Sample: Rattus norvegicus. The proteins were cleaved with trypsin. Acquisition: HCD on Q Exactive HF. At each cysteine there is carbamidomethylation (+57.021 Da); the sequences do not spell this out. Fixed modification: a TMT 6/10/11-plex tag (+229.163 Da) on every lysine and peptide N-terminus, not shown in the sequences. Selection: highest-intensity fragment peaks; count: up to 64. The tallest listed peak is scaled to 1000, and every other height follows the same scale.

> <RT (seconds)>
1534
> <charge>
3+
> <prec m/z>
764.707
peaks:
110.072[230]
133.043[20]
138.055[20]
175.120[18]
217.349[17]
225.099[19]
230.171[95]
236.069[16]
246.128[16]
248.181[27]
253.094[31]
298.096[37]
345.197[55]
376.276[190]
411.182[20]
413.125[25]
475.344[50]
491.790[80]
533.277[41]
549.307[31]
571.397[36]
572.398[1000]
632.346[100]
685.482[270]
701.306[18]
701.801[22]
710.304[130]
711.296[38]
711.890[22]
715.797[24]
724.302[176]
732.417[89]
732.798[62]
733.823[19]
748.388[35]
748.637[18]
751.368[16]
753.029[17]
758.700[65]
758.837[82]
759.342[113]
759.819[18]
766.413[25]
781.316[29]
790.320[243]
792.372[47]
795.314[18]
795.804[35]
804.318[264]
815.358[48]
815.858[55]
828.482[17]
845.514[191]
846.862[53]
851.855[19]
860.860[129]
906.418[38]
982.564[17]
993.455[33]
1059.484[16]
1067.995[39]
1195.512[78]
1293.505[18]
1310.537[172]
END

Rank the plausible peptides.
1) DSTVCNSSDDHCLPVK (confidence 99%)

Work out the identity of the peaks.
572.398	y3
685.482	y4
804.318	b12++
110.072	Imm-H
845.514	y5
376.276	y1
724.302	b11++
1310.537	b10
860.860	b13++
632.346	b4
230.171	tag ion
491.790	y6++
1195.512	b9
758.700	precursor-H2O+++
345.197	b1
475.344	y2
792.372	b5
533.277	b3
906.418	b6
298.096	internal HC
795.804	b12-NH3++
993.455	b7
253.094	internal DH
549.307	y7++
413.125	internal DHC
133.043	Imm-C(cam)
411.182	internal HCL
851.855	b13-H2O++
225.099	internal DH-CO
795.314	b12-H2O++
1293.505	b10-NH3
828.482	y5-NH3
982.564	y6

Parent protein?
Family with sequence similarity 120 member C (Fam120c, A0A8I6A052), residues 1193 to 1208; it is shared, with other genes numbering 1.

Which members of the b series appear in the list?
b1, b3, b4, b5, b6, b7, b9, b10, b11, b12 and b13.

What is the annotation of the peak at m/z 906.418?
You are looking at b6 at m/z 906.418, which corresponds to the first 6 residues (DSTVCN), charge 1+.